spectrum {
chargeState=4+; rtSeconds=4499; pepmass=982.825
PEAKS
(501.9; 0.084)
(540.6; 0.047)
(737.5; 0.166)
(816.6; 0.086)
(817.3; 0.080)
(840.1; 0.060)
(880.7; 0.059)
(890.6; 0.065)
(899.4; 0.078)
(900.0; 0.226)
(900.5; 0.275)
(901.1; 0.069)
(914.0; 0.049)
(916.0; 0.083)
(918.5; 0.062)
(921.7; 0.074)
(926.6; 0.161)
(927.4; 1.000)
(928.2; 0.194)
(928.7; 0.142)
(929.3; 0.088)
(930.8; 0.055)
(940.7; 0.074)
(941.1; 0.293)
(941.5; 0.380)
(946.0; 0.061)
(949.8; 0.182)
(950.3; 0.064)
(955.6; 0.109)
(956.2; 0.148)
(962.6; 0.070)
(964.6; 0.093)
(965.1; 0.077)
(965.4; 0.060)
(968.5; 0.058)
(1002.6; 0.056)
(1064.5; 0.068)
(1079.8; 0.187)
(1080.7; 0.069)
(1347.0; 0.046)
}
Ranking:
1. [TMTpro]-K[TMTpro]PPAPPSPVQSQSPSTNWSPAVPVK[TMTpro]K[TMTpro], 0.90
PTMs: a TMTpro tag on the N-terminus, a TMTpro tag on K1, a TMTpro tag on K25 and a TMTpro tag on K26
Chemical formula: C155[13C]28H295N37[15N]8O48
Calculated monoisotopic mass: 3927.2728 Da
Bonds covered: 5 of 25
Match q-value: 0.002
Protein match: Serine/arginine repetitive matrix protein 1 (SRRM1, Q8IYB3)
Location: 763-788
Organism: Homo sapiens
Precursor neutral mass: 3927.271 Da
Order taken from the database: P2-A4, P5-S13, P14-S19, P20-V22, P23-K26
Peak labels:
ion	m/z
y4	1079.8
y4^2+	540.6
y7	1347.0
b1	737.5
b4	1002.6
b4^2+	501.9
b13^2+	955.6
y3-H2O	964.6
b2-H2O	816.6
y4 13C	1080.7

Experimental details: Sample from Homo sapiens. Recorded for this sample: strain: Ramos; material: cells; extract: streptavidin enrichment of probe-labelled proteins (protein-directed ABPP); method: TMT multiplex, MS3, Orbitrap; multiplexed conditions: DMSO or competitors FWG-1A, FWG-1B, FWG-2A, FWG-2B (50 µM, 3 h) followed by alkyne probes FWG-3A, FWG-3B, FWG-4A, FWG-4B (10 µM, 1 h); fraction: 01. Cleavage enzyme: trypsin. Fragmentation used: CID. Low-resolution MS/MS; allow 0.5 m/z on fragment masses.